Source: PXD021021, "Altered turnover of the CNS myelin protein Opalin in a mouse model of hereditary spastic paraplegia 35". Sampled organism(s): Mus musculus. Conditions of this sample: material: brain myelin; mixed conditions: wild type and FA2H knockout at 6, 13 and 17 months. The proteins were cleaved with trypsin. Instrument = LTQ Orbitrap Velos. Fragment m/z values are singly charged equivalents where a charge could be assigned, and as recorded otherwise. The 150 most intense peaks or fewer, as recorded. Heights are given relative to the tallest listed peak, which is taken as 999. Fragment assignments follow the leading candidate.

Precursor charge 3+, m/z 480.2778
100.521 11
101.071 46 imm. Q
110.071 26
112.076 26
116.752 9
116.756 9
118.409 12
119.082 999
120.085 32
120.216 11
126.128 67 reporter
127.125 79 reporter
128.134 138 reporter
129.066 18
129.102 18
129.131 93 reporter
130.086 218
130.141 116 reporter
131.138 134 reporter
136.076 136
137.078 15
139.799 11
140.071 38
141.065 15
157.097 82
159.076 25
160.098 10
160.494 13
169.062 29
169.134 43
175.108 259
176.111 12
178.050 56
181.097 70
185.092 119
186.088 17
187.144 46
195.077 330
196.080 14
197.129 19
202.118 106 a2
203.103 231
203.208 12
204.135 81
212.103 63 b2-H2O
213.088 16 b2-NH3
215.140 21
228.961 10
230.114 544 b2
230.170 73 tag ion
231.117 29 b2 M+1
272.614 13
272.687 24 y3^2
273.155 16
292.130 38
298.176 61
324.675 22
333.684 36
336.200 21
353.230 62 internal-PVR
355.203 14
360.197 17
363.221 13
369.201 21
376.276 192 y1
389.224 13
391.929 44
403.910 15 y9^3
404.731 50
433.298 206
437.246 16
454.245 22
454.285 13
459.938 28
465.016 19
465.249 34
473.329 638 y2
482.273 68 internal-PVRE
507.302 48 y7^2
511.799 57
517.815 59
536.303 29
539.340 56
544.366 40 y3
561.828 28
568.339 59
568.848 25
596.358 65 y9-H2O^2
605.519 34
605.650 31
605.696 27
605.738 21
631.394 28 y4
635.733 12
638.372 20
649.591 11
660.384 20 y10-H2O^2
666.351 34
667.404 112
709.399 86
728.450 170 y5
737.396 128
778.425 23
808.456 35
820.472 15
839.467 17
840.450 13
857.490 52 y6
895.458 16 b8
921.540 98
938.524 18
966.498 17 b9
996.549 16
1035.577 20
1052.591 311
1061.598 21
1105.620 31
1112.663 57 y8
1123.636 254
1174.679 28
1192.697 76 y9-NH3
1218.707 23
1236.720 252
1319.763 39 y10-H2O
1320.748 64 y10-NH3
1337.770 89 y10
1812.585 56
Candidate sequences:
- TQPVREPSAPK[TMT6plex] [very high, 99%]
Mods: a TMT 6/10/11-plex tag on K11; Backbone bonds with an ion: 10 of 10; Protein: Neural cell adhesion molecule 1 (Ncam1, P13595); Observed mass: 1437.812 Da; Order not shown by the fragments: none